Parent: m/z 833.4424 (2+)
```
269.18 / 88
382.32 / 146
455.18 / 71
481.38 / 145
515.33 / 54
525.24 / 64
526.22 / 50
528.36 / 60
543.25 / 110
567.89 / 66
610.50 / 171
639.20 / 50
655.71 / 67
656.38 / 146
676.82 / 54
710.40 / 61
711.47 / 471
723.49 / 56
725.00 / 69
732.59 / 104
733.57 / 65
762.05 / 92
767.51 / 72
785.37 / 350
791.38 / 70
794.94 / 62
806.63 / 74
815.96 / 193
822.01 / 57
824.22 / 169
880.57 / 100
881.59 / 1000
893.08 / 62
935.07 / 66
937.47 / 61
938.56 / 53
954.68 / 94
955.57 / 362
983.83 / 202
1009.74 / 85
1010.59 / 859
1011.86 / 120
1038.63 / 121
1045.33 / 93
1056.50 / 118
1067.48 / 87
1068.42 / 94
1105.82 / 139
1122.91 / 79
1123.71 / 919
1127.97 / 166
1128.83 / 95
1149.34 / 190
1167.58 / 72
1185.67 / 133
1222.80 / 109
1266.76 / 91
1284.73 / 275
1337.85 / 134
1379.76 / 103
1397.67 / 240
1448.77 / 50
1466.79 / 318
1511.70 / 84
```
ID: AQEDVLEGLTEVLNK[Label:13C(6)15N(2)], 99%
Modifications: a heavy SILAC label on K15; Molecular formula: C65[13C]6H120N16[15N]2O27; Calculated mass: 1664.8712 Da; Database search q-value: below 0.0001; Observed mass: 1664.870 Da
Interpreted peaks: 881.59 y8; 1123.71 y10; 1010.59 y9; 711.47 y6; 955.57 b9; 785.37 b7; 1466.79 y13; 1284.73 b12; 1397.67 b13; 610.50 y5; 382.32 y3; 656.38 b6; 481.38 y4; 1337.85 y12; 1185.67 b11; 1038.63 b10-H2O; 1056.50 b10; 543.25 b5; 1222.80 y11; 1379.76 b13-H2O; 1266.76 b12-H2O; 269.18 y2; 1511.70 b14; 806.63 y7-H2O; 1167.58 b11-H2O; 767.51 b7-H2O; 725.00 y13-H2O^2; 525.24 b5-H2O; 937.47 b9-H2O; 515.33 a5; 1448.77 y13-H2O

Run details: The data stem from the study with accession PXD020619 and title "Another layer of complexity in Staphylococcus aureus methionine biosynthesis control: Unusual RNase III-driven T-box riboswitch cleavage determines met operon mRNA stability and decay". Species: Staphylococcus aureus subsp. aureus str. Newman. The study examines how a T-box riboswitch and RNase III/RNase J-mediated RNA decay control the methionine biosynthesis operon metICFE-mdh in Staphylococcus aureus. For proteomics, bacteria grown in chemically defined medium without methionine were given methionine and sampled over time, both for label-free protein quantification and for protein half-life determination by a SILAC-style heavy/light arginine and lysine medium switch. The sample: strain: Newman; material: cells; medium: chemically defined medium without methionine; treatment: methionine addition after methionine deprivation; dose: 10 mM methionine. Digestion of the proteins employed trypsin. The fragment scans are low resolution (about ±0.5 m/z).